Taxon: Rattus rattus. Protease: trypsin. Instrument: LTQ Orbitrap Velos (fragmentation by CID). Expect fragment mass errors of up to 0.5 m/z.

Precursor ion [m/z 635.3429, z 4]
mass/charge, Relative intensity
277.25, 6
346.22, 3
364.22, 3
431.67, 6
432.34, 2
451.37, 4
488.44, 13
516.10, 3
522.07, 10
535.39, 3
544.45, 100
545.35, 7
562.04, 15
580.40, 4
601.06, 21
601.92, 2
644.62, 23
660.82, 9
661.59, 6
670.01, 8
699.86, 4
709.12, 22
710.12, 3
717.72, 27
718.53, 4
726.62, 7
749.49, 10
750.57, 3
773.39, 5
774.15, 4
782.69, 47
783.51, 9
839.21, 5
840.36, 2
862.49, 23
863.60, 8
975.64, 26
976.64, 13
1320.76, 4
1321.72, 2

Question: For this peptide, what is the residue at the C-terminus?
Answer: K (lysine).

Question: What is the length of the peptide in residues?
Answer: A total of 17 residues.

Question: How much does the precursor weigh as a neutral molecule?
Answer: It is 2537.342 Da, since (m/z − 1.00728) × 4 gives that value.

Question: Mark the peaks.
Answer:
- y1 +K(itraq8), 451.37
- y7(2+), 544.45
- y8(2+) +L, 601.06
- y9(2+) +S, 644.62
- y10(2+) +E, 709.12
- y11(2+) +F, 782.69
- y11(3+), 522.07
- y12(2+) +I, 839.21
- b4, 749.49
- b5 +L, 862.49
- b6 +I, 975.64
- b7(2+) +F, 562.04
- b9(2+) +ES, 670.01
- b10(2+) +L, 726.62
- b9-H2O, 1320.76
- b9-H2O(2+), 660.82
- b10-H2O(2+), 717.72
- a1, 364.22
- b6(2+) or b2-NH3, 488.44
- b4 iso1, 750.57
- b5 iso1, 863.60
- b6 iso1, 976.64
- b9-H2O iso1, 1321.72

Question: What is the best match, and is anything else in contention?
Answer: (itraq8)-SLEDLIFESLPEDASHK(itraq8)
Estimated probability: 99%

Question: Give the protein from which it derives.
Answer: Arginyl-tRNA--protein transferase 1 (Ate1, A0A8I6AL43, Rattus norvegicus), residues 255 to 271.

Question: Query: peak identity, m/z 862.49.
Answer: Peak at m/z 862.49, assigned b5: the first 5 residues (SLEDL), charge 1+.

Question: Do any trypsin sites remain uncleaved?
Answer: None were missed.

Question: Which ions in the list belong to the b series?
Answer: b4, b5, b6, b7, b9 and b10.